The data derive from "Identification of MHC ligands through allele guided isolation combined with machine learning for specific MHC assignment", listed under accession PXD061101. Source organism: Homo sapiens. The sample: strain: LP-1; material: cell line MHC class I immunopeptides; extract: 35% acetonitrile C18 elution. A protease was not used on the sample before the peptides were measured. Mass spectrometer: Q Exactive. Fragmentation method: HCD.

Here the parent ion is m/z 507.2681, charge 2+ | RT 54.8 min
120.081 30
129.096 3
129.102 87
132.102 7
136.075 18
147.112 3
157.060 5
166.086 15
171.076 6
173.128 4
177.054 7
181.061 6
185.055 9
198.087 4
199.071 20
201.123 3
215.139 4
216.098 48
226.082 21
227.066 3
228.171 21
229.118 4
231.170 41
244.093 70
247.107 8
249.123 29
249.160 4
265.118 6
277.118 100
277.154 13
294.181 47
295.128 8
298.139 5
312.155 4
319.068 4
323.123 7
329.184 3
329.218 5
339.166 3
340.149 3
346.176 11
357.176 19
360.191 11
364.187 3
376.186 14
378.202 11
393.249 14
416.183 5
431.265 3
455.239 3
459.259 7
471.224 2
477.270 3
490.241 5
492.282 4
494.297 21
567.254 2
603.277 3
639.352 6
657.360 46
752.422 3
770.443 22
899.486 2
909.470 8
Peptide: NEIYTVKF (confident, 99%)
PTMs: none; Molecular formula: C48H72N10O14; Calculated monoisotopic mass: 1012.5229 Da; Mass error: -1.3 ppm; Explained intensity: 54%; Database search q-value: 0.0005; Measured neutral mass: 1012.522 Da
Matched peaks: 166.086 y1 +F, 294.181 y2 +K, 393.249 y3 +V, 494.297 y4 +T, 657.360 y5 +Y, 329.184 y5++, 770.443 y6 +I, 899.486 y7 +E, 244.093 b2 +NE, 357.176 b3 +I, 277.154 y2-NH3, 477.270 y4-NH3, 639.352 y5-H2O, 226.082 b2-H2O, 227.066 b2-NH3, 339.166 b3-H2O, 340.149 b3-NH3, 603.277 b5-H2O, 216.098 a2, 173.128 internal-TV-CO, 201.123 internal-TV, 228.171 internal-VK, 247.107 internal-YT-H2O, 265.118 internal-YT, 329.218 internal-TVK, 346.176 internal-YTV-H2O, 360.191 internal-IYT-H2O, 364.187 internal-YTV, 378.202 internal-IYT, 492.282 internal-YTVK, 120.081 F immonium, 136.075 Y immonium